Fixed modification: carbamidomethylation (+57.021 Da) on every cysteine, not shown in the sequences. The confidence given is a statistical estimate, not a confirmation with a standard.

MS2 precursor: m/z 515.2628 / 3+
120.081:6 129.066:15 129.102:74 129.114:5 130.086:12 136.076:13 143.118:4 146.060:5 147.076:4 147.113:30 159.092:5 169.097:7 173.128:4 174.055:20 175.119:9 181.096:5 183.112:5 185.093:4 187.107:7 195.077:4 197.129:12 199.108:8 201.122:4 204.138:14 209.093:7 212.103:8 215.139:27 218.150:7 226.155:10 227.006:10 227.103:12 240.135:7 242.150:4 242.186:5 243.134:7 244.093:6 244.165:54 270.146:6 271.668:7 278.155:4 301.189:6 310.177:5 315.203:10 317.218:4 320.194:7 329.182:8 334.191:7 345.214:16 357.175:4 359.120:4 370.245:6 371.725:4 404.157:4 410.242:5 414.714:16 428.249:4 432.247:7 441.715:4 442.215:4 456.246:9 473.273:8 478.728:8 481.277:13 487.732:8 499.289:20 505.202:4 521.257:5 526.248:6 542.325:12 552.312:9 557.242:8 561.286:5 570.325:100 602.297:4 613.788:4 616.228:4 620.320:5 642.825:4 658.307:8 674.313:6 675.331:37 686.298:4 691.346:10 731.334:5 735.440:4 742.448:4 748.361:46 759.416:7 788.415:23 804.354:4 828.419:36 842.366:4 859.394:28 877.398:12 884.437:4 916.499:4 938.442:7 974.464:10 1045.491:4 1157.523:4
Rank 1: AGLKEAPEGW(+31.99)QTPK - 0.90
Protein: Small ribosomal subunit protein mS38 (AURKAIP1, Q9NWT8)
Protein positions: 180-193
Taxon: Homo sapiens
Precursor neutral mass: 1542.767 Da
Residues the ladder does not order: A1-G2
Peak assignments: 570.325: b6+ | 129.102: y1-H2O+ | 244.165: y2+ | 748.361: y6+ | 147.113: y1+ | 859.394: y7-H2O+ | 499.289: b5+ | 345.214: y3+ | 129.066: b2+ | 481.277: b5-H2O+ | 227.103: internal PE | 877.398: y7+ | 130.086: y1-NH3+ | 691.346: y5+ | 974.464: y8+ | 226.155: y2-H2O+ | 456.246: y4-NH3+ | 552.312: b6-H2O+ | 473.273: y4+ | 199.108: internal TP | 329.182: internal KEA | 478.728: y8-H2O++ | 487.732: y8++ | 334.191: b7++ | 209.093: internal PE-H2O | 169.097: internal AP | 674.313: y5-NH3+ | 370.245: b4+ | 181.096: internal TP-H2O | 159.092: Imm-W | 731.334: y6-NH3+ | 242.186: internal LK | 505.202: internal GW(+31.99)QT | 242.150: b3+ | 404.157: internal GW(+31.99)Q | 1045.491: y9+ | 428.249: internal GLKE | 1157.523: y10-NH3+

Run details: Organism of origin: Homo sapiens. Digestion of the proteins employed trypsin. Instrument and fragmentation method: Orbitrap Exploris 480, HCD.